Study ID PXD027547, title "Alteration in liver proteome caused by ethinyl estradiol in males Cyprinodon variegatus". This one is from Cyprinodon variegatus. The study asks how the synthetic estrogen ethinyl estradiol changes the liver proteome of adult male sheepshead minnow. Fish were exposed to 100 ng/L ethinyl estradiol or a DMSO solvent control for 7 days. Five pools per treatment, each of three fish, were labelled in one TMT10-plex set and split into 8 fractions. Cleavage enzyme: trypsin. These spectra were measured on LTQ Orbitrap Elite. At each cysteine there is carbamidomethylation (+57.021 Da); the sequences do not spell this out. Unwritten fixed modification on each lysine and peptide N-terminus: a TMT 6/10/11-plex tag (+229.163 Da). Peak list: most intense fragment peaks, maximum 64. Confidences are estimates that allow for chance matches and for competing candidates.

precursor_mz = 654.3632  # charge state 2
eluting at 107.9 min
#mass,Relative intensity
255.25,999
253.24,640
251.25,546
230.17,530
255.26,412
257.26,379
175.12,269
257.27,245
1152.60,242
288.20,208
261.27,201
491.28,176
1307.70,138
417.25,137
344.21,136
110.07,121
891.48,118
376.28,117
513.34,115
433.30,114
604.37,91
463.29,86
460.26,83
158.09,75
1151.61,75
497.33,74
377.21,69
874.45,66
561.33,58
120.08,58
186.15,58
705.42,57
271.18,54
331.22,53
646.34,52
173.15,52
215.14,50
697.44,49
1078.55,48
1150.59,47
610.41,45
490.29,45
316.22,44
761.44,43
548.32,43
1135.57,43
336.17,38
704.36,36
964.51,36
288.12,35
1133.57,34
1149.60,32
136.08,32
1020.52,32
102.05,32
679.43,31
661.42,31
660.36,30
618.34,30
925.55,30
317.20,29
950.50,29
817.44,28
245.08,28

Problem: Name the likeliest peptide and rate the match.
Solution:
1) NFITADELR (confidence 0.99)

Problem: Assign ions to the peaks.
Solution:
102.05	immonium E
120.08	immonium F
158.09	y1-17
175.12	y1
230.17	tag ion
271.18	y2-17
288.12	int. TAD
288.20	y2
316.22	a1
344.21	b1
417.25	y3
463.29	a2
491.28	b2
604.37	b3
704.36	y6
705.42	b4
817.44	y7
874.45	b6-17
891.48	b6
964.51	y8
1020.52	b7

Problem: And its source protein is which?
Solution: Actinin alpha 4 (A0A3Q2DD20), residues 847 to 855.

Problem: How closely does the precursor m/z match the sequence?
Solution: The error is +2.6 ppm relative to the theoretical m/z of 654.3615.